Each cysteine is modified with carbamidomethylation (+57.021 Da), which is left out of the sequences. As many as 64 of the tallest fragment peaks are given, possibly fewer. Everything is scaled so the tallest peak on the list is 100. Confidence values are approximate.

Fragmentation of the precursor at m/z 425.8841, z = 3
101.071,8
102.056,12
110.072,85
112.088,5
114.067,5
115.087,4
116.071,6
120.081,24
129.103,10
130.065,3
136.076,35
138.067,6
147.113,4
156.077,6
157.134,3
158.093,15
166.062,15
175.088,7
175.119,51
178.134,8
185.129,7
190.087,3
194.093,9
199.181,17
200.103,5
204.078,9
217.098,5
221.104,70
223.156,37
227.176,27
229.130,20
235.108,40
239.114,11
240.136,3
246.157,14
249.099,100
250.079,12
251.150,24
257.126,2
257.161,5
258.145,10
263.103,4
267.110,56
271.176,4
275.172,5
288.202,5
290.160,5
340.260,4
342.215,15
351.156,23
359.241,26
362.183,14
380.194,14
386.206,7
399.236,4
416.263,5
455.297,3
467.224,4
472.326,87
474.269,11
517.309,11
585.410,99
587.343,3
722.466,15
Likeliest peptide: HISEYETQIR (95%)
Mass error: +3.9 ppm
Share of listed intensity explained: 26%
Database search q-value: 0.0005
Source protein: ABC transporter substrate-binding protein PnrA-like domain-containing protein (HMPREF9195_01189, A0AA87NRV4)
Measured neutral mass: 1274.630 Da
Order not shown by the fragments: H1-I2, S3-E4, Y5-E6
Interpreted peaks: imm Q (101.071); imm E (102.056); imm H (110.072); imm R-NH3 (112.088); imm Y (136.076); y(1)-NH3 (158.093); y(1) (175.119); a(2) (223.156); b(2) (251.150); y(2)-NH3 (271.176); y(2) (288.202); y(3)-NH3 (399.236); y(3) (416.263); b(4) (467.224); y(4) (517.309)
Likely also present: EHLLLAR/2 at m/z 426.26, with y(2) (246.157); b(2) (267.110); y(3) (359.241); b(3) (380.194); y(4) (472.326); y(5) (585.410); y(6) (722.466)

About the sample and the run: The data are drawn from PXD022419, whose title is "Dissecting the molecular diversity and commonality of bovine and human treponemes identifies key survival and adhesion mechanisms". Conditions of this sample: material: cell pellet. The protein sample was treated with trypsin for digestion. Acquisition was done on Q Exactive.